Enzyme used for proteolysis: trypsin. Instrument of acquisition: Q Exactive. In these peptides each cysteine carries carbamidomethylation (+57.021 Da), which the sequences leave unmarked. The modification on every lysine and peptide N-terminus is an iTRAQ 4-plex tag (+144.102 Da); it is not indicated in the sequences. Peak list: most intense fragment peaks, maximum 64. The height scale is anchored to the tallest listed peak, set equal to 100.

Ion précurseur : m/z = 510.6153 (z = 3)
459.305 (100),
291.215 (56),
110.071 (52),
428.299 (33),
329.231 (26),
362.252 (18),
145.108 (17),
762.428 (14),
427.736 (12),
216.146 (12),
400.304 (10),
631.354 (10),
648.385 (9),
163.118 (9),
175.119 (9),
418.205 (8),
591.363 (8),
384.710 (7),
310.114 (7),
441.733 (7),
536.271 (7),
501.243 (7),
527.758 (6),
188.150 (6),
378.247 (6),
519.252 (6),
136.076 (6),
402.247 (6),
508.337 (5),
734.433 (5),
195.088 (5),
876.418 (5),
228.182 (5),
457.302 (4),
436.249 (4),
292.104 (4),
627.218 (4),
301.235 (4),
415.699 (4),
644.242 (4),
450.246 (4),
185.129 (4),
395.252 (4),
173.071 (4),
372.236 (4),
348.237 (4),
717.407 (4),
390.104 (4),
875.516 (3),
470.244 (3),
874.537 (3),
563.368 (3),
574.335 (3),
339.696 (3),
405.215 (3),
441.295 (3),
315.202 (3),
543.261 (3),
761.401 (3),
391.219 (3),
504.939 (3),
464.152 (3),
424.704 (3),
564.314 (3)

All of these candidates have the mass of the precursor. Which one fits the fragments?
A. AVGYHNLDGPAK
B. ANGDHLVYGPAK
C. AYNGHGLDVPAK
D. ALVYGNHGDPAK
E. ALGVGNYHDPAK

Select D (ALVYGNHGDPAK). Tally of matched b and y ions: 8 for A, 5 for B, 5 for C, 16 for D and 7 for E.

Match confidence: 99%
Annotated peaks: {"y3": 459.305, "y1": 291.215, "H immonium": 110.071, "b3": 428.299, "b2": 329.231, "y2": 362.252, "whole tag": 145.108, "b6": 762.428, "b1": 216.146, "a3": 400.304, "y5": 631.354, "b5": 648.385, "b4": 591.363, "y6^2": 384.710, "internal HGD": 310.114, "y7^2": 441.733, "b9^2": 536.271, "b9-NH3^2": 527.758, "a1": 188.150, "Y immonium": 136.076, "a6": 734.433, "internal HG": 195.088, "a2": 301.235, "b7^2": 450.246, "y8^2": 470.244, "a4": 563.368, "y4": 574.335, "y3-H2O": 441.295, "y9-NH3^2": 543.261, "prec-NH3^3": 504.939}